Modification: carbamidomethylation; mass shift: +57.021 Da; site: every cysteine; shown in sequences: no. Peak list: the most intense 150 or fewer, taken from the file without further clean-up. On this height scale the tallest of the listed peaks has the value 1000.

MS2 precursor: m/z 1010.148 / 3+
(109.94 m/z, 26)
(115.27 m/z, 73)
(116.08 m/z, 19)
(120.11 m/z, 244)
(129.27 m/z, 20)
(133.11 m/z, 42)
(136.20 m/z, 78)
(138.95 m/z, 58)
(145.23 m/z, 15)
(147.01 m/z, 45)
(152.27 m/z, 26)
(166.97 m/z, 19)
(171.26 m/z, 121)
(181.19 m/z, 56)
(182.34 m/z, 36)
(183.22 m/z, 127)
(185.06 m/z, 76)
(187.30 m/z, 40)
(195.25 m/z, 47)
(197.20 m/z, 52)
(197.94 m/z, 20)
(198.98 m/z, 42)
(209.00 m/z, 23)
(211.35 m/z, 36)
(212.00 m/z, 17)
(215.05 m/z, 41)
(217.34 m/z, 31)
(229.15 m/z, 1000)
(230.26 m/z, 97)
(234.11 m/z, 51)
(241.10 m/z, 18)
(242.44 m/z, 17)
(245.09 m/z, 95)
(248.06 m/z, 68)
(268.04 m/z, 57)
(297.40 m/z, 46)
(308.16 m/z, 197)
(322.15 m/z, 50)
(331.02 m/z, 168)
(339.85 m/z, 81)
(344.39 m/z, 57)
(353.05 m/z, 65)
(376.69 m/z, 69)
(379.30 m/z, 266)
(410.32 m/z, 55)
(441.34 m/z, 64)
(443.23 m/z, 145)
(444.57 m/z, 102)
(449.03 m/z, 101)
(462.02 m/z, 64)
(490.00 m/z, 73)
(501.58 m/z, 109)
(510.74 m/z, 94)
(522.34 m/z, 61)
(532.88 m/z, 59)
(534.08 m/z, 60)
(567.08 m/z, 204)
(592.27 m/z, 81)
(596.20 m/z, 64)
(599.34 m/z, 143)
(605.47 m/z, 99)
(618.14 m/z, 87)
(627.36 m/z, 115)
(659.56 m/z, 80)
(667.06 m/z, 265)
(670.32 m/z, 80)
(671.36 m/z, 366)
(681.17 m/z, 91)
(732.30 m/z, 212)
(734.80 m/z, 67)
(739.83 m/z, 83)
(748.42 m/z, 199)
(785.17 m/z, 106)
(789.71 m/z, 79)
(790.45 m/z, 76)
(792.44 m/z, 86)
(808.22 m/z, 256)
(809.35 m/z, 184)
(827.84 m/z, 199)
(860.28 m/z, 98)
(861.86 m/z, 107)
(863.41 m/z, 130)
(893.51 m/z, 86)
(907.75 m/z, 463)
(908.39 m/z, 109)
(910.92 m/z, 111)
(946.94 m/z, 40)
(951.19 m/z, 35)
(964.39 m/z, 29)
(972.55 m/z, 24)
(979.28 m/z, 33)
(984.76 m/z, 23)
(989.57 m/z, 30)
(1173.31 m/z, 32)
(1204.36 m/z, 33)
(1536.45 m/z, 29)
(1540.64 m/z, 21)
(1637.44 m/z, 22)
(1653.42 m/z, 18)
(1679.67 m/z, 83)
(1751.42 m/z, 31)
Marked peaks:
m/z 229.15: y2 +PL
m/z 908.39: y8
m/z 443.23: b4
m/z 671.36: b6 +LD
m/z 808.22: b7 +H
m/z 510.74: b9++ +PN
m/z 567.08: b10++ +L
m/z 667.06: b12++ +AE
m/z 748.42: b13++ +Y
m/z 827.84: b15++ +TG
m/z 907.75: b16++ +C
m/z 946.94: b17-H2O++
m/z 605.47: b16+++ or y5-H2O
m/z 739.83: b13-NH3++ or b13-H2O++
m/z 109.94: imm(H)
m/z 120.11: imm(F)
What it could be:
* NRGDLDHPNLAEYTGCPPLAITCSFPL | 99%
Formula: C132H202N36O42S2 | Calculated monoisotopic mass: 3027.4219 Da | Share of listed intensity explained: 39% | Cleavages seen: 11 of 26 | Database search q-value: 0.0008

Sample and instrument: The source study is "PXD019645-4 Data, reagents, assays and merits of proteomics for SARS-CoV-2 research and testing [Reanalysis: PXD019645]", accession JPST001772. Digestion was done with trypsin. What were the spectra measured on? Orbitrap Fusion Lumos. Fragment tolerance: 0.5 m/z.